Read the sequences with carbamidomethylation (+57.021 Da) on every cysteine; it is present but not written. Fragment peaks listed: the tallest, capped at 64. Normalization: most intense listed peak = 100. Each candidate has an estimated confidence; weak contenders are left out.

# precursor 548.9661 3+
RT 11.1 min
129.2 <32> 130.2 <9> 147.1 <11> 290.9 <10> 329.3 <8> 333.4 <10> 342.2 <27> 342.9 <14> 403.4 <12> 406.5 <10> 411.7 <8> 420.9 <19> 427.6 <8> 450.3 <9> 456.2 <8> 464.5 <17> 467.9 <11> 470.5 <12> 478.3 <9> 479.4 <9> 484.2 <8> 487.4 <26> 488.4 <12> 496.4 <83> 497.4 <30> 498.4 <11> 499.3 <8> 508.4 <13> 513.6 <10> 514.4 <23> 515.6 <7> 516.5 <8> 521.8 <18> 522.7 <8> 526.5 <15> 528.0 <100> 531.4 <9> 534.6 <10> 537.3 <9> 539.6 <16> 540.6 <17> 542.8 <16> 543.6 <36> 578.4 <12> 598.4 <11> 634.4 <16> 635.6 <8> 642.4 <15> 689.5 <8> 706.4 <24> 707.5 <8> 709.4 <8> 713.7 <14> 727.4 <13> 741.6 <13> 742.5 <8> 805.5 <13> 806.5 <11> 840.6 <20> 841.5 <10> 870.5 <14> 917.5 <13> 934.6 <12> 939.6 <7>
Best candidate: RKPDTIEVQQM[+15.9949]RK (prob. 99%)
Formula: C68H121N23O22S
Calculated monoisotopic mass: 1643.8777 Da
Precursor error: -0.8 ppm
Ions assigned:
mz,ion
129.2,a1 or y1-H2O
147.1,y1
403.4,y6^2
411.7,b7-H2O^2
420.9,b7^2
450.3,y3
467.9,y7^2
470.5,b8^2
479.4,b4-H2O
534.6,b9^2
578.4,y4
598.4,b5 or b10^2
689.5,y5-NH3
706.4,y5
707.5,y5 M+1
805.5,y6
840.6,b7
841.5,b7 M+1
934.6,y7
939.6,b8

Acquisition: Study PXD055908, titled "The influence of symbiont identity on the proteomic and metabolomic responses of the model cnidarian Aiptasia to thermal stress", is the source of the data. Taxon: Exaiptasia diaphana. The sample: material: host tissue fraction (symbionts removed). The peptides result from digestion with trypsin. Mass spectrometer Orbitrap Fusion Lumos, fragmentation HCD. Expect fragment mass errors of up to 0.5 m/z.